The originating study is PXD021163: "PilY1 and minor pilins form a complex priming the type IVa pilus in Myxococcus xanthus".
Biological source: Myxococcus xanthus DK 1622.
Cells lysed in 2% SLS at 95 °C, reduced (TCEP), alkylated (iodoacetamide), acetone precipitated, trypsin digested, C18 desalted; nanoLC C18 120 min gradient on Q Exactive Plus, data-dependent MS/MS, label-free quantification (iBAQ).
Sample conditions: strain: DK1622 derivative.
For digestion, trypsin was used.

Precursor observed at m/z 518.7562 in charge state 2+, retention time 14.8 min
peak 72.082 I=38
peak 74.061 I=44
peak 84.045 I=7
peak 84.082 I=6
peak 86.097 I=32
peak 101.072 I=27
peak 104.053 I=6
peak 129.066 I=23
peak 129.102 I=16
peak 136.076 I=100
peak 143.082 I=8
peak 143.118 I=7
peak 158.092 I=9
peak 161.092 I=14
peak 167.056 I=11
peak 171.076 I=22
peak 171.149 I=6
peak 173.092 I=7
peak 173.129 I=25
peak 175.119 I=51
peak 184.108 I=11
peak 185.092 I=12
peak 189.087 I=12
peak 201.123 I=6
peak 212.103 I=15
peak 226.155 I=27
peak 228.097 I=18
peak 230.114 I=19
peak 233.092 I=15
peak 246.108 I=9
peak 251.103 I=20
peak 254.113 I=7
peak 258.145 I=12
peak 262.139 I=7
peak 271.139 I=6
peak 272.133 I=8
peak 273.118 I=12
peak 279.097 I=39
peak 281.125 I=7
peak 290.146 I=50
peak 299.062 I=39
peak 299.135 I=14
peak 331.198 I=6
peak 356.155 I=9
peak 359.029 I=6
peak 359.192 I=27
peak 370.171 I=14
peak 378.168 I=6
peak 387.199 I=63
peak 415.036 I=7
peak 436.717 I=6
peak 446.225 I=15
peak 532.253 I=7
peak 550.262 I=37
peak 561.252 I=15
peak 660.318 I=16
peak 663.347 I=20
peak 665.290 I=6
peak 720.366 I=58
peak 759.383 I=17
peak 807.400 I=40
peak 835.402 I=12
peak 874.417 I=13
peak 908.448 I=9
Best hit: GATSGIYPN(deam)R
Estimated probability: 98%
Modifications: deamidation on N9
Formula: C44H69N13O16
Theoretical neutral mass: 1035.4985 Da
Precursor mass error: -0.7 ppm
Share of listed intensity explained: 63%
Backbone bonds with an ion: 8 of 9
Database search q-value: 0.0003
Order not shown by the fragments: G1-A2
Annotation:
175.119,y1
290.146,y2
387.199,y3
550.262,y4
663.347,y5
720.366,y6
807.400,y7
908.448,y8
129.066,b2
230.114,b3
158.092,y1-NH3
272.133,y2-H2O
273.118,y2-NH3
370.171,y3-NH3
532.253,y4-H2O
212.103,b3-H2O
299.135,b4-H2O
356.155,b5-H2O
101.072,a2
161.092,internal-TS-CO
171.076,internal-TS-H2O
173.092,internal-AT
189.087,internal-TS
228.097,internal-TSG-H2O
246.108,internal-TSG
258.145,internal-SGI
359.192,internal-TSGI
74.061,immonium T
86.097,immonium L/I
136.076,immonium Y